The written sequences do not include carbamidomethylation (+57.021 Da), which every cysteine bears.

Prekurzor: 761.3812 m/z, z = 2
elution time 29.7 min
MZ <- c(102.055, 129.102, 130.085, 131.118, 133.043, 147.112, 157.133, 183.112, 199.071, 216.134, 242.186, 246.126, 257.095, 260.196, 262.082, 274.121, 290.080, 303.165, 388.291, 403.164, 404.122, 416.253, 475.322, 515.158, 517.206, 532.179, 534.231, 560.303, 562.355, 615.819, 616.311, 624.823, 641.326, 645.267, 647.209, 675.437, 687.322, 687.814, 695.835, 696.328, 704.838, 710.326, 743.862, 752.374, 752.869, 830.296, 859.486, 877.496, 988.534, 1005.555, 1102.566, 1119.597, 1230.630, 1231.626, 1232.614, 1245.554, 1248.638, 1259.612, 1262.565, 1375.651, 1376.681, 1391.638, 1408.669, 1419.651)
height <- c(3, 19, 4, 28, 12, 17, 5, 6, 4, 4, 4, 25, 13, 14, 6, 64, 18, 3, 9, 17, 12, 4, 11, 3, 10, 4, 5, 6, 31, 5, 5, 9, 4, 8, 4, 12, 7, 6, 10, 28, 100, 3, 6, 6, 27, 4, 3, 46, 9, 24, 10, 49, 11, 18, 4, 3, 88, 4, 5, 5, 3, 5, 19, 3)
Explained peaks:
147.11  y1 +K
260.20  y2 +L
388.29  y3 +K
475.32  y4 +S
562.36  y5 +S
675.44  y6 +I
877.50  y8 +DS
1005.56  y9 +Q
1119.60  y10 +N
560.30  y10 2+
1248.64  y11 +E
624.82  y11 2+
1408.67  y12 +C
704.84  y12 2+
274.12  b2 +IC
403.16  b3 +E
517.21  b4 +N
645.27  b5 +Q
1262.57  b11
1375.65  b12 +L
129.10  y1-H2O
130.09  y1-NH3
242.19  y2-H2O
859.49  y8-H2O
988.53  y9-NH3
1102.57  y10-NH3
1230.63  y11-H2O
615.82  y11-H2O 2+
616.31  y11-NH3 2+
1391.64  y12-NH3
695.84  y12-H2O 2+
696.33  y12-NH3 2+
830.30  b7-NH3
246.13  a2
752.37  prec-H2O 2+
752.87  prec-NH3 2+
216.13  int. SK
262.08  int. CE-CO
290.08  int. CE
303.17  int. SSK
404.12  int. CEN
532.18  int. CENQ
102.06  imm E
133.04  imm C(cam)
Hits:
* ICENQDSISSKLK (0.99)
Chemical formula: C62H108N18O24S; Calculated mass: 1520.7505 Da; Precursor mass error: -1.7 ppm; Matched intensity: 85%; Backbone bonds with an ion: 11 of 12; Protein: Albumin (ALB, P02768); Measured neutral mass: 1520.748 Da

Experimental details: The sample is from Homo sapiens. Peptides were fragmented with HCD.